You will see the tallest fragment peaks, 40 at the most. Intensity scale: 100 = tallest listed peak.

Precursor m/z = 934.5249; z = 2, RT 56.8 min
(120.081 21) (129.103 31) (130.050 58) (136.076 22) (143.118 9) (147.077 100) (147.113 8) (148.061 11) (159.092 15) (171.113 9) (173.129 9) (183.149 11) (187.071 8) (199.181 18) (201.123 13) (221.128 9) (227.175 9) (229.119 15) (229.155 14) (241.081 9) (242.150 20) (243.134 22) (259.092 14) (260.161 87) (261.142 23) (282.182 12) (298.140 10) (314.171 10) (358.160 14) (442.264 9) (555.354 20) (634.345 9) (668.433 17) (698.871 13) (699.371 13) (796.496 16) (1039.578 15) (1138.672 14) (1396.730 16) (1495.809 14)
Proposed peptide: KLEALLQGGEVEEVILQ (0.99)
PTMs: none; Chemical formula: C83H142N20O28; Theoretical neutral mass: 1867.0302 Da; Explained intensity: 70%; Taxon: Mus musculus; Termini: one end was not made by the enzyme; Residues whose order the peaks leave open: K1-A4, G8-E10, V11-E12
Ion assignments:
| m/z | ion |
|---|---|
| 147.077 | y1 |
| 260.161 | y2 |
| 130.050 | y1-NH3 |
| 243.134 | y2-NH3 |
| 242.150 | y2-H2O |
| 555.354 | b5 |
| 199.181 | int(LL-CO) |
| 668.433 | b6 |
| 1396.730 | b13 |
| 796.496 | b7 |
| 229.119 | int(EV) |
| 1039.578 | b10 |
| 259.092 | int(EE) |
| 358.160 | int(EVE) |
| 1495.809 | b14 |
| 201.123 | int(EV-CO) |
| 699.371 | b13 2+ 13C |
| 698.871 | b13 2+ |
| 314.171 | int(LEA) |
| 241.081 | int(EE-H2O) |
| 634.345 | b12 2+ |
| 442.264 | b4 |
| 227.175 | int(LL) |
| 187.071 | int(GE) |

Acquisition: The material is from Mus musculus. Kidney mitochondrial membranes (20 µg) digested with trypsin in 0.5% deoxycholate for 48 h; deoxycholate removed by ethyl acetate extraction; nano C18 reverse-phase LC, 84 min gradient; Q Exactive Plus, HCD top-10 DDA, label-free. Conditions of this sample: material: kidney mitochondrial membranes; genotype: Ndufs4 knockout (-/-); health: Leigh syndrome model; time: age 4-5 weeks. The peptides come from proteins digested with trypsin. Fragmentation used: HCD.